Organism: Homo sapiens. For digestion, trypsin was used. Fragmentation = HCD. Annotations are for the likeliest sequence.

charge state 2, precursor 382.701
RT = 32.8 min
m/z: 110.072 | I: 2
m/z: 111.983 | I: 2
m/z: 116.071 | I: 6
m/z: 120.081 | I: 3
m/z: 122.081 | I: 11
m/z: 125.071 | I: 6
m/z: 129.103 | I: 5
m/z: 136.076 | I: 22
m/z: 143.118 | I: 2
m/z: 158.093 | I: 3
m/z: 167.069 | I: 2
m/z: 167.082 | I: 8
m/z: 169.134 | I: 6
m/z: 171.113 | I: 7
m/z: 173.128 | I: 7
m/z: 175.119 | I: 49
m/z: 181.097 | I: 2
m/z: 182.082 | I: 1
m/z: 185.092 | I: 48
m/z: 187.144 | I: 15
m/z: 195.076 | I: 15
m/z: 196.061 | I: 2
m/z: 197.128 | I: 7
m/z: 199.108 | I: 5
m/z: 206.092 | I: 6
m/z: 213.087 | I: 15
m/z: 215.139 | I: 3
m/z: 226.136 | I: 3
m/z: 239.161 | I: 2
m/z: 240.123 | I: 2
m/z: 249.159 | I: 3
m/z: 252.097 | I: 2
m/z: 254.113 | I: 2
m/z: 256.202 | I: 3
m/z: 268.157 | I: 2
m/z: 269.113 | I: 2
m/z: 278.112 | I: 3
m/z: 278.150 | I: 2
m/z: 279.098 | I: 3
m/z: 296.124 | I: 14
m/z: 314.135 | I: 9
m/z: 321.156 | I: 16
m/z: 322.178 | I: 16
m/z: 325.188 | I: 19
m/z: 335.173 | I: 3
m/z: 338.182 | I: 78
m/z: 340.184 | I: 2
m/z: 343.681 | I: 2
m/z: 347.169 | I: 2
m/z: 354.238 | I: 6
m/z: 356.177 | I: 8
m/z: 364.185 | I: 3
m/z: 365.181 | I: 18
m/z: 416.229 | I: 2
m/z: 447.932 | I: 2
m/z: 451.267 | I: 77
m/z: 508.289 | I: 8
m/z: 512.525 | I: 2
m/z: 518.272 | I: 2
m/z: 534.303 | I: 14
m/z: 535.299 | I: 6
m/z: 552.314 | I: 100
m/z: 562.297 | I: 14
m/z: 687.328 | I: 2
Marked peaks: 175.119 -> y1+, 338.182 -> y2+, 451.267 -> y3+, 552.314 -> y4+, 325.188 -> y5++, 213.087 -> b2+, 314.135 -> b3+, 158.093 -> y1-NH3+, 321.156 -> y2-NH3+, 534.303 -> y4-H2O+, 195.076 -> b2-H2O+, 296.124 -> b3-H2O+, 185.092 -> a2+, 171.113 -> int(PT-CO), 181.097 -> int(PT-H2O), 187.144 -> int(TL-CO), 197.128 -> int(TL-H2O), 199.108 -> int(PT), 215.139 -> int(TL), 136.076 -> immonium Y
Rank 1: DPTLYR
Confidence in the match: almost certain
Runners-up: none
Theoretical neutral mass: 763.3865 Da
Explained intensity: 73%
Precursor neutral mass: 763.387 Da
Order not shown by the fragments: none